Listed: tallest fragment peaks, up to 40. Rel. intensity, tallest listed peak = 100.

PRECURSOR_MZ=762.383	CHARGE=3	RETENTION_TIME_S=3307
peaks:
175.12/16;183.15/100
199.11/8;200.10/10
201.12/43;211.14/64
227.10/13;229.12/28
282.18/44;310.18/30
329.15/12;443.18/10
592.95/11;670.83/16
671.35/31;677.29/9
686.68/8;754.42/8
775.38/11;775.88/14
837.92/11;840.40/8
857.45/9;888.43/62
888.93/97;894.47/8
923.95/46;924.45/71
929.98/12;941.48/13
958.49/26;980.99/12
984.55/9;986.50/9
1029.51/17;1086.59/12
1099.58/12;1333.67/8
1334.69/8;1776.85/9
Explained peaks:
310.18,y2
984.55,y7
1099.58,y8
1333.67,y10
775.38,y12^2
888.43,y14^2
923.95,y15^2
229.12,b2
201.12,a2
282.18,int PIA
443.18,int PETD
775.88,y12^2 iso1
888.93,y14^2 iso1
924.45,y15^2 iso1
1334.69,y10 iso1
Candidate sequences:
- VEPIAPETDAYDRLYEIYK - 90%
Formula: C105H157N23O34
Calculated mass: 2284.1263 Da
Share of listed intensity explained: 52%
Bonds covered: 8 of 18

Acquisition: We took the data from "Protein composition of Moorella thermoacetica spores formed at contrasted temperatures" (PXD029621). The sample is from Moorella thermoacetica ATCC 39073. Experimental condition: strain: ATCC 39073; material: spores; treatment: sporulation at 55 °C; medium: meat liver agar; extract: total spore protein extract. Protein digestion was performed with trypsin. Acquisition details: instrument Exactive Plus, fragmentation HCD.